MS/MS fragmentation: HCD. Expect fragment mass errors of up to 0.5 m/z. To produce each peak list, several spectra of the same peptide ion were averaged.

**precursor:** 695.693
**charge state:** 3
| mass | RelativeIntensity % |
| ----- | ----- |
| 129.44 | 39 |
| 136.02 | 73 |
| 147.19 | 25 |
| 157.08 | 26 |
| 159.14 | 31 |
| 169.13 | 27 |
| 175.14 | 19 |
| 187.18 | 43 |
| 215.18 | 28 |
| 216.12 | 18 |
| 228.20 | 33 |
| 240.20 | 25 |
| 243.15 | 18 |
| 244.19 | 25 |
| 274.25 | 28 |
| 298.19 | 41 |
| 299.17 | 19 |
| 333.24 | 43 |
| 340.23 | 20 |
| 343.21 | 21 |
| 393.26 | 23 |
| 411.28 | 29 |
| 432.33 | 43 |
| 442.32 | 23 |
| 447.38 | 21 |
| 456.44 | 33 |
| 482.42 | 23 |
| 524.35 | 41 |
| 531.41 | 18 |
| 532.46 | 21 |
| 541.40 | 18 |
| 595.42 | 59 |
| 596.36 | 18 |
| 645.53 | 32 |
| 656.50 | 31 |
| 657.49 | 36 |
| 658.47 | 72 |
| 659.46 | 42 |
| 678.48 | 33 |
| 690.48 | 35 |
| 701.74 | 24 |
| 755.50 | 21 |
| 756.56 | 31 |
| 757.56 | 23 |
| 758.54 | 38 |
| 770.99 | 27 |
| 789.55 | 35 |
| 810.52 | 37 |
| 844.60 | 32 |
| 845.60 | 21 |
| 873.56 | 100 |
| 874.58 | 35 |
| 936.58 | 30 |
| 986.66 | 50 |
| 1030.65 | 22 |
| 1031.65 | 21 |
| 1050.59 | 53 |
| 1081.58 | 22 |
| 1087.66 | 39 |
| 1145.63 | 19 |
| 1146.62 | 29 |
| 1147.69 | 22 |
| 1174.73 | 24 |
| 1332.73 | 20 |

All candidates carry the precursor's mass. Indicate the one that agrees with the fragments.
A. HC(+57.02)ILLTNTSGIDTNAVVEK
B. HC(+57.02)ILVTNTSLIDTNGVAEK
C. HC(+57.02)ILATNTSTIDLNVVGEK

Answer: C (HC(+57.02)ILATNTSTIDLNVVGEK). Matched fragment ions of the b and y series: 6 for A, 5 for B and 16 for C.

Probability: 99%
Fragment annotation: y1 at 147.19 | b2 at 298.19 | y3 at 333.24 | b3-H2O at 393.26 | b3 at 411.28 | y4 at 432.33 | b8++ at 456.44 | b4 at 524.35 | y5 at 531.41 | b10-H2O++ at 541.40 | b5 at 595.42 | b5 iso1 at 596.36 | y6 at 645.53 | y7 at 758.54 | b7 at 810.52 | y8 at 873.56 | y8 iso1 at 874.58 | y9 at 986.66 | b10-H2O at 1081.58 | y10 at 1087.66 | y11 at 1174.73